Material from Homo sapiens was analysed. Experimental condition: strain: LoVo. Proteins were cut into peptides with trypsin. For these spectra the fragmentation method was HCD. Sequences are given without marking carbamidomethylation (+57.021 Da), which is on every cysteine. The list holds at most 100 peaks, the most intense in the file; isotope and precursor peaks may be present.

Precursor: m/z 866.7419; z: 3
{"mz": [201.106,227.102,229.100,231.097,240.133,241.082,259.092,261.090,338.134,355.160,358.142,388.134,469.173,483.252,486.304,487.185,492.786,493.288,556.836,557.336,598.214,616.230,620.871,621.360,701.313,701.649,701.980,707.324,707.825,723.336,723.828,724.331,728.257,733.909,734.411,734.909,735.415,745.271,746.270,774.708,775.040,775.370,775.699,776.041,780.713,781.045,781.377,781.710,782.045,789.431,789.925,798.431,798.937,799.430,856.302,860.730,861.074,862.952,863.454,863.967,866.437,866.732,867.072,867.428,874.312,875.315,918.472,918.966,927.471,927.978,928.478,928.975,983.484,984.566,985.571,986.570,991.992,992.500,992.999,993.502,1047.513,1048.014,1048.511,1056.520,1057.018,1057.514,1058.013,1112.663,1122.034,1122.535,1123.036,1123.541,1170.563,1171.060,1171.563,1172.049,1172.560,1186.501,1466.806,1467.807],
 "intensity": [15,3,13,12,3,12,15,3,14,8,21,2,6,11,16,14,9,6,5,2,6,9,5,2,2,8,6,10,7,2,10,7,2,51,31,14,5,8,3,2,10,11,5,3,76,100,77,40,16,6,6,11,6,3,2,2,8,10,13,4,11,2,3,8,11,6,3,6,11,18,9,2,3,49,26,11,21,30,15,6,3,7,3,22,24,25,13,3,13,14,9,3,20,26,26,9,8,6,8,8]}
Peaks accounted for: 201.106 (internal-PM-CO) | 227.102 (internal-EP) | 229.100 (internal-PM) | 231.097 (a2) | 241.082 (b2-H2O) | 259.092 (b2) | 261.090 (internal-ME) | 338.134 (b3-H2O) | 355.160 (internal-PEQ) | 358.142 (internal-EPM) | 388.134 (internal-EEE) | 469.173 (b4-H2O) | 483.252 (internal-PEQK) | 486.304 (y4) | 487.185 (b4) | 492.786 (y8++) | 493.288 (y8++ isotope) | 556.836 (y9++) | 557.336 (y9++ isotope) | 598.214 (b5-H2O) | 616.230 (b5) | 620.871 (y10++) | 733.909 (y12++) | 734.411 (y12++ isotope) | 734.909 (y12++ 2nd isotope) | 735.415 (y12++ 3rd isotope) | 745.271 (b6) | 746.270 (b6 isotope) | 780.713 (y19+++) | 781.045 (y19+++ isotope) | 781.377 (y19+++ 2nd isotope) | 781.710 (y19+++ 3rd isotope) | 789.431 (y13-H2O++) | 789.925 (y13-NH3++) | 798.431 (y13++) | 798.937 (y13++ isotope) | 856.302 (b7-H2O) | 860.730 (parent-H2O+++) | 861.074 (parent-NH3+++) | 862.952 (y14++) | 863.454 (y14++ isotope) | 874.312 (b7) | 875.315 (b7 isotope) | 918.472 (y15-H2O++) | 918.966 (y15-NH3++) | 927.471 (y15++) | 927.978 (y15++ isotope) | 928.478 (y15++ 2nd isotope) | 928.975 (y15++ 3rd isotope) | 983.484 (y16-NH3++) | 984.566 (y8) | 985.571 (y8 isotope) | 986.570 (y8 2nd isotope) | 991.992 (y16++) | 992.500 (y16++ isotope) | 992.999 (y16++ 2nd isotope) | 993.502 (y16++ 3rd isotope) | 1047.513 (y17-H2O++) | 1048.014 (y17-NH3++) | 1048.511 (y17-NH3++ isotope) | 1056.520 (y17++) | 1057.018 (y17++ isotope) | 1057.514 (y17++ 2nd isotope) | 1058.013 (y17++ 3rd isotope) | 1112.663 (y9) | 1122.034 (y18++) | 1122.535 (y18++ isotope) | 1123.036 (y18++ 2nd isotope) | 1123.541 (y18++ 3rd isotope) | 1170.563 (y19++) | 1171.060 (y19++ isotope) | 1171.563 (y19++ 2nd isotope) | 1466.806 (y12) | 1467.807 (y12 isotope)
Peptide: EEPMEEEEEPEQKPCLKPTLR
Confidence: confident
Mods: only the fixed ones; Error: +1.9 ppm; Bond coverage: 12 of 20; Organism: Homo sapiens